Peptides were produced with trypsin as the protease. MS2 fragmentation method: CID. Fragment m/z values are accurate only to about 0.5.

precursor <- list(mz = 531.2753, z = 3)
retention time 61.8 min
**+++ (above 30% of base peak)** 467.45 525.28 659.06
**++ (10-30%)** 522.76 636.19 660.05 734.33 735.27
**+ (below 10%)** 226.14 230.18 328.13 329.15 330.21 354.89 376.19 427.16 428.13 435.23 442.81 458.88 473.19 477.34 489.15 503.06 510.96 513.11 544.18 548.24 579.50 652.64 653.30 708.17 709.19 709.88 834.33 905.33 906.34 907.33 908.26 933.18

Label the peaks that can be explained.
435.23 y3+ +FLR, 548.24 y4+ +L, 708.17 y5+ +C[Carbamidomethyl], 933.18 y7+ +PQ, 467.45 y7++, 473.19 b2+ +[TMT6plex]-DQ, 544.18 b3+ +A, 659.06 b4+ +D, 442.81 b6++ +PQ, 522.76 b7++ +C[Carbamidomethyl], 579.50 b8++ +L, 652.64 b9++ +F, 709.19 b10++ +L, 660.05 b4+ M+1

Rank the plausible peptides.
1. [TMT6plex]-DQADPQC[Carbamidomethyl]LFLR (firm)